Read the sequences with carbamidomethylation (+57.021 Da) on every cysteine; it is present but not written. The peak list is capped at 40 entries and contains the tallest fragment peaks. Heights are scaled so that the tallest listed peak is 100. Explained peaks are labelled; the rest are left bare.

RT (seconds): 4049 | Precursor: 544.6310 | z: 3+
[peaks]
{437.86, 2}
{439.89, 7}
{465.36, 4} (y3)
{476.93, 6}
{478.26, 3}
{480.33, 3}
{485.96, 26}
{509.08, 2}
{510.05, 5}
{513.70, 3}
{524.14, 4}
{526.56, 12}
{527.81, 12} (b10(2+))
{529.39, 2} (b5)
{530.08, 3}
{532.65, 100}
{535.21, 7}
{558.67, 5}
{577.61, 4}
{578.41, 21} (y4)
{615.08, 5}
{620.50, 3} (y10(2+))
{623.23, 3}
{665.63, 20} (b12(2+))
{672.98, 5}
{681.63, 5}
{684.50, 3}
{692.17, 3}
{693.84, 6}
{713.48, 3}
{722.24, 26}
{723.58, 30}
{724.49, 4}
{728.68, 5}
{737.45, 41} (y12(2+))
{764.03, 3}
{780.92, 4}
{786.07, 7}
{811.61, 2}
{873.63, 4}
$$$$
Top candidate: ASSFK[Label:13C(6)15N(2)]PTNNVIYFK[Label:13C(6)15N(2)]
Match probability: 99%
Next best: nothing close
Modified residues: a heavy SILAC label on K5 and a heavy SILAC label on K14 | Precursor mass error: +1.3 ppm | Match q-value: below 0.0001 | Species: Staphylococcus aureus

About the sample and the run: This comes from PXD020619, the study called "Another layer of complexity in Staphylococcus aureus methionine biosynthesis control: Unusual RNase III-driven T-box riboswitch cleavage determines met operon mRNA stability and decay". The material is from Staphylococcus aureus subsp. aureus str. Newman. Digestion: trypsin. Which fragmentation method? CID. The fragment scans are low resolution (about ±0.5 m/z).